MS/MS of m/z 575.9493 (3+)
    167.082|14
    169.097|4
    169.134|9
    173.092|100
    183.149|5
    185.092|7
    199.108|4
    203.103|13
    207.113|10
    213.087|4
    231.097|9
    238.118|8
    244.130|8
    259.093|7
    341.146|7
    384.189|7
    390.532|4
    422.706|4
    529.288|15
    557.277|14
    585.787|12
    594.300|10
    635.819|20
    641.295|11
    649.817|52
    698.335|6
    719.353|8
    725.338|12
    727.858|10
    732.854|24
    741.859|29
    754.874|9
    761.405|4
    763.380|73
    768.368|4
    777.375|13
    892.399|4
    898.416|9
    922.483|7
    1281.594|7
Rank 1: RRTDWEAPTGQPSAPG (confident, 99%)
Mods: none
Formula: C73H112N24O25
Calculated mass: 1724.8230 Da
Intensity explained: 57%
Backbone bonds with an ion: 7 of 15
Protein: TBC1 domain family member 1 (Tbc1d1, Q60949)
Location: 207-222
Taxon: Mus musculus
Precursor neutral mass: 1724.826 Da
Order taken from the database: R1-D4, W5-E6, A7-T9, P12-S13, P15-G16
Assigned peaks:
ion	m/z
int PS-H2O	167.082
int AP	169.097
y2	173.092
int PS	185.092
int PT	199.108
y3	244.130
int PTGQ	384.189
b6²⁺	422.706
b4	529.288
b9²⁺	557.277
b10²⁺	585.787
b11²⁺	649.817
b13-H2O²⁺	732.854
b13²⁺	741.859
b14-H2O²⁺	768.368
b14²⁺	777.375
b7-NH3	898.416
b11-NH3	1281.594

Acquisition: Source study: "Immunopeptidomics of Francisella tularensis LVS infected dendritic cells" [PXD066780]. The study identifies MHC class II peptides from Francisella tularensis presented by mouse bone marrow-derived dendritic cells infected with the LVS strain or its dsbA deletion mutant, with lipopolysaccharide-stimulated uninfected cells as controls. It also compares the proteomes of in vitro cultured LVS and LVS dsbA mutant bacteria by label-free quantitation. The analysis was done without digesting the sample with a protease. Spectra were acquired on Q Exactive.